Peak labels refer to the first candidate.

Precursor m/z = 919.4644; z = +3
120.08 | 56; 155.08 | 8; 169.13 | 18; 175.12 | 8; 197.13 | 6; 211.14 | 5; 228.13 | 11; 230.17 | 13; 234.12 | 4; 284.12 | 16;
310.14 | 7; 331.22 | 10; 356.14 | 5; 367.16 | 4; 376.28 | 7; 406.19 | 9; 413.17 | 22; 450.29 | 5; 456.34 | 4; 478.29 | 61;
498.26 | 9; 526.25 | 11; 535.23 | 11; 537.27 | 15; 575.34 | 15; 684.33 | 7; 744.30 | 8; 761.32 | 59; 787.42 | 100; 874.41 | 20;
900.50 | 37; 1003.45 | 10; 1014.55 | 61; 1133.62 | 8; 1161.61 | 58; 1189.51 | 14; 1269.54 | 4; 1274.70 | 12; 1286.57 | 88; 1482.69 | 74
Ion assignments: 175.12 (y1), 406.19 (y3), 535.23 (y4), 761.32 (y6), 874.41 (y7), 1003.45 (y8), 1189.51 (y10), 1286.57 (y11), 1482.69 (y13), 331.22 (b1), 478.29 (b2), 575.34 (b3), 787.42 (b5), 900.50 (b6), 1014.55 (b7), 1161.61 (b8), 1274.70 (b9), 744.30 (y6-NH3), 1269.54 (y11-NH3), 450.29 (a2), 1133.62 (a8), 155.08 (internal PG), 169.13 (internal PV-CO), 197.13 (internal PV), 211.14 (internal LP), 228.13 (internal LN), 284.12 (internal PGE), 310.14 (internal PPD), 356.14 (internal PEE), 413.17 (internal PGEE), 526.25 (internal PGEEL), 537.27 (internal PPDLN), 684.33 (internal PPDLNF), 120.08 (imm(F)), 230.17 (tag ion)
Potential peptides:
* [TMT6plex]-TFPPDLNFLPVPGEELPEEC[Carbamidomethyl]AR	99%
Calculated mass: 2755.3730 Da
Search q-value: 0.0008
Source protein: Clustered mitochondria protein homolog (CLUH, O75153)
Species: Homo sapiens
Stretches of unproven order: P4-D5, P10-V11, G13-E14, P17-E18, C20-A21

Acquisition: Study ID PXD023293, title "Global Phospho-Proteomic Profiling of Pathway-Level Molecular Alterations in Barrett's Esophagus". The sample was obtained from Homo sapiens. Recorded for this sample: material: esophageal biopsy; multiplexed: Barrett's esophagus, paired adjacent normal and non-Barrett's control biopsies. Digestion of the proteins employed trypsin. Instrument for these spectra: Q Exactive HF-X. Fragment peaks have been charge-reduced to 1+ wherever their charge could be determined.